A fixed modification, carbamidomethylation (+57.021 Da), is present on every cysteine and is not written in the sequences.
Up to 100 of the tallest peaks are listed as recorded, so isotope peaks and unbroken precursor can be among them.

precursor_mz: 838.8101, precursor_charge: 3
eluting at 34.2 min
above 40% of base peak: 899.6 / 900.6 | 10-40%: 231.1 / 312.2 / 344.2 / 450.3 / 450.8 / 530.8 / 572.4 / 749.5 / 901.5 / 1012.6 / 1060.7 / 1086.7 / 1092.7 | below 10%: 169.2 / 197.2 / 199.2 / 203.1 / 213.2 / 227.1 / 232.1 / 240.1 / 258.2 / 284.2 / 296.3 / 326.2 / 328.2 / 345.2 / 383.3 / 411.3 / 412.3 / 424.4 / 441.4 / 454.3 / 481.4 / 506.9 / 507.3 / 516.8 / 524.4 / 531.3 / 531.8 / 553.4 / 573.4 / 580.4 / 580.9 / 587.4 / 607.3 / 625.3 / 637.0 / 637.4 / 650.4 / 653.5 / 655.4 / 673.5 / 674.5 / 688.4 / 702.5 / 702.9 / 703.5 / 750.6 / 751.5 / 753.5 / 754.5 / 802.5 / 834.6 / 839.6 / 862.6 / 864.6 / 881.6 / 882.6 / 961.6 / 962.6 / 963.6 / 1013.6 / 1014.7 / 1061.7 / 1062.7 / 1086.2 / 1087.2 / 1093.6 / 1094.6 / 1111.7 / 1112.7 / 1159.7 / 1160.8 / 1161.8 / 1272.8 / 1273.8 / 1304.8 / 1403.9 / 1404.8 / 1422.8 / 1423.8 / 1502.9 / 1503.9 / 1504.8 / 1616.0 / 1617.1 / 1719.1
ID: TEIPVEKPVVPDVVIPETPSIQK (99%)
PTMs: none
Formula: C115H192N26O36
Calculated mass: 2513.3993 Da
Precursor mass error: +3.7 ppm
Matched intensity: 55%
Cleavages seen: 11 of 22
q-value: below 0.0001
Precursor neutral mass: 2513.408 Da
Explained peaks:
a2 203.1
b2-H2O 213.2
b2 231.1
y2-NH3 258.2
b3-H2O 326.2
b3 344.2
b4 441.4
y8++ 450.3
y9++ 506.9
y5 572.4
y5 iso1 573.4
y6-H2O 655.4
y6 673.5
y6 iso1 674.5
b13++ 702.5
y7 802.5
y8-H2O 881.6
y8 899.6
y8 iso1 900.6
y9 1012.6
y9 iso1 1013.6
y20++ 1086.2
b10 1092.7
b10 iso1 1093.6
y10 1111.7
y10 iso1 1112.7
b12 1304.8
b13 1403.9
y13 1422.8
y13 iso1 1423.8
b14 1502.9
b14 iso1 1503.9
b15 1616.0
b15 iso1 1617.1

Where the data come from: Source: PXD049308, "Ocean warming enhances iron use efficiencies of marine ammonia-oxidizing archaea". The sample comes from Nitrosopumilus maritimus SCM1. Digestion of the proteins employed trypsin. MS instrument: Orbitrap Fusion. Expect fragment mass errors of up to 0.5 m/z.